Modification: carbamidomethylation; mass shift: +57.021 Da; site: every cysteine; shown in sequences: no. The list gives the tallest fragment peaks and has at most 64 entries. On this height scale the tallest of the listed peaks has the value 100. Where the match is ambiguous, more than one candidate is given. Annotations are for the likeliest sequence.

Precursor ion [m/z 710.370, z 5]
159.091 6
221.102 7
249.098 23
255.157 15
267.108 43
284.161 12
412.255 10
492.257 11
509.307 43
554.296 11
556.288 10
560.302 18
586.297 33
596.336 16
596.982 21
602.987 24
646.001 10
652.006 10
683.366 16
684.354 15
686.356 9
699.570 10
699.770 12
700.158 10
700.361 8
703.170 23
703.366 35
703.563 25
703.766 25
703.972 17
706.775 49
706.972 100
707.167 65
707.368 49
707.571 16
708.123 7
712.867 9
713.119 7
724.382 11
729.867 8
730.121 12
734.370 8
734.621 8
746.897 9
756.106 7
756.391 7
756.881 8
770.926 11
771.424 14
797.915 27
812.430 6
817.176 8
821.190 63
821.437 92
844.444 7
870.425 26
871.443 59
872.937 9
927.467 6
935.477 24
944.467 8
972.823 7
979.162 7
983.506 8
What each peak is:
- 159.091: immonium W
- 249.098: b(2)-H2O
- 255.157: y(5)++
- 267.108: b(2)
- 284.161: internal PSV
- 412.255: y(4)
- 509.307: y(5)
- 560.302: b(14)+++
- 596.336: y(6)
- 602.987: b(15)+++
- 652.006: b(16)+++
- 683.366: y(7)
- 706.775: p-H2O^5
- 706.972: p-NH3^5
- 707.167: p-NH3^5 isotope
- 707.368: p-NH3^5 2nd isotope
- 707.571: p-NH3^5 3rd isotope
- 724.382: y(14)++
- 746.897: b(13)++
- 797.915: y(15)++
- 871.443: y(16)++
- 935.477: y(17)++
- 944.467: y(10)
Putative peptide: EHPSVQEKKKSTIWQFFSRLFSSSSSPPPAK - 0.90
Chemical formula: C162H247N43O47
Calculated mass: 3546.8260 Da
Intensity explained: 51%
Bond coverage: 11 of 30
Order not fixed by the main ion series: E1-H2, P3-I13, S18-F21, P28-K31

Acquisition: The sample material stems from Homo sapiens. The sample was digested using trypsin. Method used for fragmentation: HCD.